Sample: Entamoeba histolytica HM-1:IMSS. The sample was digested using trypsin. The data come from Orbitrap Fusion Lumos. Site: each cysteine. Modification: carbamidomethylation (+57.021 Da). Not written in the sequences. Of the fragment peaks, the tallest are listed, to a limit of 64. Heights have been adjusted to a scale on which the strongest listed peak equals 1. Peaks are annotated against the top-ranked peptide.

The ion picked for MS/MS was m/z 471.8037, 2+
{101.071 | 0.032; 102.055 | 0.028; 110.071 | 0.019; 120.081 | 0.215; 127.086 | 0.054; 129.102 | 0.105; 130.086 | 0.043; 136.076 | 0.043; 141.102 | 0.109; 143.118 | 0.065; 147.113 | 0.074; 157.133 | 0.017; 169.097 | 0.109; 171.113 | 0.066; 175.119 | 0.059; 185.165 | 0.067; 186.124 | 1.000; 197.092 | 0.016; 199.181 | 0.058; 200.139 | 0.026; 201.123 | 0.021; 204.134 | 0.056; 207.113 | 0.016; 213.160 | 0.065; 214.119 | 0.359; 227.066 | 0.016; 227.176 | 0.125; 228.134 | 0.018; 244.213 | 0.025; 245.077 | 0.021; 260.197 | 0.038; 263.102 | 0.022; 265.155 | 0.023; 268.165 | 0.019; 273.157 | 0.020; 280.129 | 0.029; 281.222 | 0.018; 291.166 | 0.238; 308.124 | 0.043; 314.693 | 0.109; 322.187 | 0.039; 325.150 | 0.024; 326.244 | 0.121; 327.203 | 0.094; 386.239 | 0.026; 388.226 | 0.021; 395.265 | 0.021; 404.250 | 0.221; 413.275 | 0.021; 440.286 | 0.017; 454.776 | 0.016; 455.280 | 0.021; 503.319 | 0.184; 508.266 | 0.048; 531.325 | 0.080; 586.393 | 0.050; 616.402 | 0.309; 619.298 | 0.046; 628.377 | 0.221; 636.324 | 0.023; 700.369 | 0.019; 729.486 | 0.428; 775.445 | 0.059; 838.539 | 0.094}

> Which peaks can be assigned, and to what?
y1+ +K at 147.113 | y2+ +G at 204.134 | y3+ +S at 291.166 | y4+ +L at 404.250 | y5+ +V at 503.319 | y6+ +L at 616.402 | y7+ +I at 729.486 | b2+ +NV at 214.119 | b3+ +I at 327.203 | b4+ +L at 440.286 | y1-H2O+ at 129.102 | y1-NH3+ at 130.086 | y3-H2O+ at 273.157 | y4-H2O+ at 386.239 | b2-NH3+ at 197.092 | a2+ at 186.124 | VI-CO internal at 185.165 | IL-CO internal at 199.181 | LS internal at 201.123 | VI internal at 213.160 | IL internal at 227.176 | VIL internal at 326.244 | LVLS internal at 413.275

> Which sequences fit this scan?
NVILVLSGK, 99%